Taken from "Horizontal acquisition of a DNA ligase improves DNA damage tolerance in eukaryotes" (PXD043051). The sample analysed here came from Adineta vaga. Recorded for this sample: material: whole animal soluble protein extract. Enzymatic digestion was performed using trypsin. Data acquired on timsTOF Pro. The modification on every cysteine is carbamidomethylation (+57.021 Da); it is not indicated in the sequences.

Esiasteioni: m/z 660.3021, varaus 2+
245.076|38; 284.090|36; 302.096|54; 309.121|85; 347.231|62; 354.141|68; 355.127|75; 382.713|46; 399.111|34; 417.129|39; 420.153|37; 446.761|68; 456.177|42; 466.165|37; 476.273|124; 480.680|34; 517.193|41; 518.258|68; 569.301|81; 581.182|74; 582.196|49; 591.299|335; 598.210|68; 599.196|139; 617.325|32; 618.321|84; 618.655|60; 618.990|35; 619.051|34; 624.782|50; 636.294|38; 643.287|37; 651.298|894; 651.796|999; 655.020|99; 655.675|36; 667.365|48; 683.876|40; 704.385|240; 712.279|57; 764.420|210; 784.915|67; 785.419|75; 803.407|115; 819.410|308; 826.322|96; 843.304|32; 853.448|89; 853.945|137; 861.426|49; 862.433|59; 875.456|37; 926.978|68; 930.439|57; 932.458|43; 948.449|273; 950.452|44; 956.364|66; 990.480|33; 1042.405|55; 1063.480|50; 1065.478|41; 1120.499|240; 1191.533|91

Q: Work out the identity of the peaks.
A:
  347.23 y3 +SIK
  476.27 y4 +E
  591.30 y5 +D
  704.39 y6 +L
  819.41 y7 +D
  948.45 y8 +E
  1063.48 y9 +D
  1120.50 y10 +G
  1191.53 y11 +A
  930.44 y8-H2O
  354.14 b4-H2O
  355.13 b4-NH3
  598.21 b6-H2O
  599.20 b6-NH3
  712.28 b7-NH3
  826.32 b8-H2O
  1042.41 b10-H2O
  651.30 parent-H2O^2
  651.80 parent-NH3^2
  245.08 internal DE
  284.09 internal GDE-H2O
  302.10 internal GDE
  417.13 internal GDED

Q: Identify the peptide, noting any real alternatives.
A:
  QAGDEDLDESIK (confident)